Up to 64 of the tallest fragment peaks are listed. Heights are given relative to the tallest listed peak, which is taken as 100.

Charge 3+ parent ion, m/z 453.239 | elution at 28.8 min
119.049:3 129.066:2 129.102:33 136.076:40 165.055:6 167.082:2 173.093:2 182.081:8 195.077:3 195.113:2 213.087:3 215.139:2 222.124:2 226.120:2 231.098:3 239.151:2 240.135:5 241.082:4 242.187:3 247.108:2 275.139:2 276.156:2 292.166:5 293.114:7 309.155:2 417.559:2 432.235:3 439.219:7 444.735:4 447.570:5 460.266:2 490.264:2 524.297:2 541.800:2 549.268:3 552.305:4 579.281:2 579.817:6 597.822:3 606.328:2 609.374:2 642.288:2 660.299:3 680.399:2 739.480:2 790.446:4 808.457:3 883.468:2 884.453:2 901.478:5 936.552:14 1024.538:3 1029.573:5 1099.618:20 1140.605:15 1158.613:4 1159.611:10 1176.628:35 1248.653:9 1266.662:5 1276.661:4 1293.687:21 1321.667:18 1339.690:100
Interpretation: EEYKQKIKEY
P(correct): 0.99
Modified residues: none; Matched intensity: 41%; Protein match: Ubiquitin-conjugating enzyme E2 H (UBE2H, P62256); Residues: 135-144; Species: Homo sapiens; Precursor neutral mass: 1356.695 Da
Marked peaks: 136.076 is imm. Y, 182.081 is y_1, 231.098 is a_2, 241.082 is b_2-H2O, 242.187 is internal KI, 292.166 is internal YK, 293.114 is y_2-H2O, 439.219 is y_3, 460.266 is y_7-NH3^2, 524.297 is b_8^2, 541.800 is y_8-NH3^2, 549.268 is internal EYKQ, 552.305 is y_4, 579.817 is b_9-H2O^2, 660.299 is b_5-H2O, 680.399 is y_5, 790.446 is y_6-H2O, 808.457 is y_6, 901.478 is b_7-H2O, 936.552 is y_7, 1029.573 is b_8-H2O, 1099.618 is y_8, 1158.613 is b_9-H2O, 1159.611 is b_9-NH3, 1176.628 is b_9

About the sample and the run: organism=Homo sapiens. The peptides were not produced by a protease digestion step. The instrument in this experiment was Orbitrap Ascend.